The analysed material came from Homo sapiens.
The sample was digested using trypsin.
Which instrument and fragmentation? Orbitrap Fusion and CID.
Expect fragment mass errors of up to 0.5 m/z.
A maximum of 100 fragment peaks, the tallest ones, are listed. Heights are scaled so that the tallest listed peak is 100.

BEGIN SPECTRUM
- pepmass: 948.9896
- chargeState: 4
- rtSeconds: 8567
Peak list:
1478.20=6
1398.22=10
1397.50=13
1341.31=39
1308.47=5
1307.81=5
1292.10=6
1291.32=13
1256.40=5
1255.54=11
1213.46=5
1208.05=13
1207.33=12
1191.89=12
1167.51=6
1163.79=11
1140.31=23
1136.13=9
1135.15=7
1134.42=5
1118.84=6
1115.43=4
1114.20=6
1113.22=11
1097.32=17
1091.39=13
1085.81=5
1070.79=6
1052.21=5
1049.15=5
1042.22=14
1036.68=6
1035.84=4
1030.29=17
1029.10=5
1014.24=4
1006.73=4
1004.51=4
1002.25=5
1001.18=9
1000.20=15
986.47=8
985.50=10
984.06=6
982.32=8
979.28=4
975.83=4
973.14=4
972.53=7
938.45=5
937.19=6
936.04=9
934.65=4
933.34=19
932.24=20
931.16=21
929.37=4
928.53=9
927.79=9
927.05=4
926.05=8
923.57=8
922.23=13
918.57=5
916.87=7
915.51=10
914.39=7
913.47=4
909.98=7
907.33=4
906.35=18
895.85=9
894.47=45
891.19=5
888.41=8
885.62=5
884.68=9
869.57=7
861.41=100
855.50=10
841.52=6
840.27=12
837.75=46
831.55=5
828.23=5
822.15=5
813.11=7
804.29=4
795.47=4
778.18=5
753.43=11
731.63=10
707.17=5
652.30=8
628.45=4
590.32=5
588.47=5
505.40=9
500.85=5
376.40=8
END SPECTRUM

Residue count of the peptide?
Length: 29 residues.

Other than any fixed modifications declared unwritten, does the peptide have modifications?
Yes, it is modified: a TMT 6/10/11-plex tag on the N-terminus, carbamidomethylation on C24, oxidation on M27 and a TMT 6/10/11-plex tag on K29.

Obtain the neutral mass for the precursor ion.
(m/z − 1.00728) × 4 = 3791.929 Da.

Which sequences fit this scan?
[TMT6plex]-LGLHQQGSEPSYLDRTEQLQAVLC[Carbamidomethyl]STM[Oxidation]EK[TMT6plex] [99%]

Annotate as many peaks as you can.
505.40 = y2; 652.30 = y3; 753.43 = y4; 778.18 = b5; 837.75 = b20+++; 840.27 = y5; 861.41 = b21+++; 894.47 = b22+++; 906.35 = b6; 907.33 = b6 iso1; 982.32 = y6-H2O; 1000.20 = y6; 1001.18 = y6 iso1; 1113.22 = y7; 1114.20 = y7 iso1; 1135.15 = b18++; 1191.89 = b19++; 1255.54 = b20++; 1291.32 = b21++; 1397.50 = b23++

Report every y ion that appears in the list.
y2, y3, y4, y5, y6 and y7.

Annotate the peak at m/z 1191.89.
m/z 1191.89: b19++, the first 19 residues (LGLHQQGSEPSYLDRTEQL), charge 2+.